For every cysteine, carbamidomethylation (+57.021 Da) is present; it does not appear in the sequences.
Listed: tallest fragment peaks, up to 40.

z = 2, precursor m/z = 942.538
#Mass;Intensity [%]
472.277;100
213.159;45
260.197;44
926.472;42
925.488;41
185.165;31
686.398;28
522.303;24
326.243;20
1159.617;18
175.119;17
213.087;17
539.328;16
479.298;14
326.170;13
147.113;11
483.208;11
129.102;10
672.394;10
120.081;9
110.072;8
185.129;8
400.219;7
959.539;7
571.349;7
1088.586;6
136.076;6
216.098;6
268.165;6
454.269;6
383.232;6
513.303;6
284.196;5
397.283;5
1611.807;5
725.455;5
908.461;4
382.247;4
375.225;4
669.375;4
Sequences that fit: {"VILATNIAESSITVPDIK": "99%"}
Intensity explained: 60%
Cleavages seen: 12 of 17
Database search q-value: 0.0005
Observed mass: 1883.061 Da
Peak identities:
y1 147.11
y2 260.20
y3 375.23
y4 472.28
y5 571.35
y6 672.39
y9 959.54
y10 1088.59
y11 1159.62
b2 213.16
b3 326.24
b4 397.28
b7 725.46
y1-H2O 129.10
y4-H2O 454.27
a2 185.17
internal LA 185.13
internal PD 213.09
internal TN 216.10
internal PDI 326.17
internal LATN 400.22

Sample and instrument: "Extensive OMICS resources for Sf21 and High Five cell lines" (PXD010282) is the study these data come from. Species in the dataset: Spodoptera frugiperda and Trichoplusia ni. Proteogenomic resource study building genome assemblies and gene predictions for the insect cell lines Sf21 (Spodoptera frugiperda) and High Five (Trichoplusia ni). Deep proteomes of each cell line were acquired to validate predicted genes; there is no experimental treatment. Experimental condition: strain: Sf21; material: cells; extract: tryptic peptides, high pH reversed-phase prefractionated; method: MaxQuant Andromeda peak list, HCD FTMS. The digest was prepared with trypsin. Fragment peaks have been charge-reduced to 1+ wherever their charge could be determined.